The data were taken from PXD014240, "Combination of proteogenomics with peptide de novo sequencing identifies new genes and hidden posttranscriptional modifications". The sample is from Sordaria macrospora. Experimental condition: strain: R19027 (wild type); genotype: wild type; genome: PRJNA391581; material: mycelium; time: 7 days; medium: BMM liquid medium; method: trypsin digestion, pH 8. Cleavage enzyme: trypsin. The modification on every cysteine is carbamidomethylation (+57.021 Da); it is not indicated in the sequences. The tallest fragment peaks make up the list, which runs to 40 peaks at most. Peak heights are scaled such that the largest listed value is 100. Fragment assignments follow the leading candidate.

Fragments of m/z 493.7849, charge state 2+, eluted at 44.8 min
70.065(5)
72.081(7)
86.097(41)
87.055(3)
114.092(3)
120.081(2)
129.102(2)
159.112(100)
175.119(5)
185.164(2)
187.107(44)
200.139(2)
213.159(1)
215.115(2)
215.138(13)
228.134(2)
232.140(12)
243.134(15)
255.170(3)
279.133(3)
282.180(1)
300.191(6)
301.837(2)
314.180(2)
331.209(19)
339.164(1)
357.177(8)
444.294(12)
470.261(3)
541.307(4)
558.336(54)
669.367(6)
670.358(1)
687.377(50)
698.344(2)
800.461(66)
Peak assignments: 175.119 [y1 +R], 232.140 [y2 +G], 331.209 [y3 +V], 444.294 [y4 +I], 558.336 [y5 +N], 687.377 [y6 +E], 800.461 [y7 +L], 187.107 [b2 +SV], 300.191 [b3 +L], 215.115 [y2-NH3], 314.180 [y3-NH3], 541.307 [y5-NH3], 669.367 [y6-H2O], 670.358 [y6-NH3], 282.180 [b3-H2O], 159.112 [a2], 185.164 [int(VL-CO)], 200.139 [int(NI-CO)], 213.159 [int(VL)], 215.138 [int(LE-CO)], 228.134 [int(NI)], 243.134 [int(LE)], 339.164 [int(LEN-H2O)], 357.177 [int(LEN)], 470.261 [int(LENI)], 72.081 [imm V], 86.097 [imm L/I], 87.055 [imm N]
Best hit: SVLENIVGR
ID confidence: firm, 99%
Mods: none
Calculated mass: 985.5556 Da
Matched intensity: 96%
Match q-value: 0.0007
Order not fixed by the main ion series: S1-V2